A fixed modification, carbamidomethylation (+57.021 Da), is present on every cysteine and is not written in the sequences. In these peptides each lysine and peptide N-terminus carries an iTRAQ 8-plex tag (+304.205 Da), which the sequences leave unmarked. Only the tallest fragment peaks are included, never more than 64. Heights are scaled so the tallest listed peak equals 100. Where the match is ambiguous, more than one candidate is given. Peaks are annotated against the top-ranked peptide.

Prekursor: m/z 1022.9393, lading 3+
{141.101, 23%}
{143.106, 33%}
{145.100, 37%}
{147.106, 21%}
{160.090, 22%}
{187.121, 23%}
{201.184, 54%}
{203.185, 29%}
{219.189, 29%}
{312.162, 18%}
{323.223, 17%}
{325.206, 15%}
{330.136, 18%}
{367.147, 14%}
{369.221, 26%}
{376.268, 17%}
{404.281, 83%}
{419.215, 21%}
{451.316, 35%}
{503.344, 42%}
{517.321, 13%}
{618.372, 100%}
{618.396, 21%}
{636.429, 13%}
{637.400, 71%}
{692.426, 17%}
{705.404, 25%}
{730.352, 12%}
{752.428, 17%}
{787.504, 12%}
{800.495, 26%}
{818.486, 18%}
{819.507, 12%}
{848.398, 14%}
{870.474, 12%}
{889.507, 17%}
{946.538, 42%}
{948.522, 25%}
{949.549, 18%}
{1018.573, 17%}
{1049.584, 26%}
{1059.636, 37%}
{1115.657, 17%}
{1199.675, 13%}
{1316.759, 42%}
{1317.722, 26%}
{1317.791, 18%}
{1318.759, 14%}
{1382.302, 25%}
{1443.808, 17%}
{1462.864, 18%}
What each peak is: {"y1+": 451.316, "y2+": 637.400, "y3+": 752.428, "y6+": 1049.584, "y9+": 1316.759, "b1+": 404.281, "b2+": 503.344, "b3+": 618.372, "b4+": 705.404, "b5+": 818.486, "b6+": 946.538, "b7+": 1059.636, "b10+": 1318.759, "b5-H2O+": 800.495, "b9-H2O+": 1199.675, "internal-TGTK": 692.426}
Sequences that fit: {"VVDSLQLTGTKPVATPVDWK": "99%"}
Mods: only the fixed ones
Molecular formula: C119[13C]21H232N33[15N]3O39
Mass error: +2.2 ppm
Share of listed intensity explained: 46%
Bonds covered: 13 of 19
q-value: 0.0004
Source protein: Peroxiredoxin-6 (Prdx6, O08709)
Protein positions: 163-182
Protein's organism: Mus musculus
Order taken from the database: T8-T10, P12-A14, T15-V17

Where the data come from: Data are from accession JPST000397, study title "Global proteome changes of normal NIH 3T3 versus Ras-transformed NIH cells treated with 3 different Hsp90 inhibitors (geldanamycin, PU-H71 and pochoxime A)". In terms of species, the sample is from Mus musculus. Experimental condition: material: cultured fibroblast cells; time: 24 h treatment; medium: DMEM with 10% fetal bovine serum; mixed in run: normal NIH-3T3 and Ras-transformed NIH-3T3 cells treated with vehicle (DMSO), geldanamycin, PU-H71 or pochoxime A. Digestion of the proteins employed trypsin. The experiment used TripleTOF 5600 as its mass spectrometer.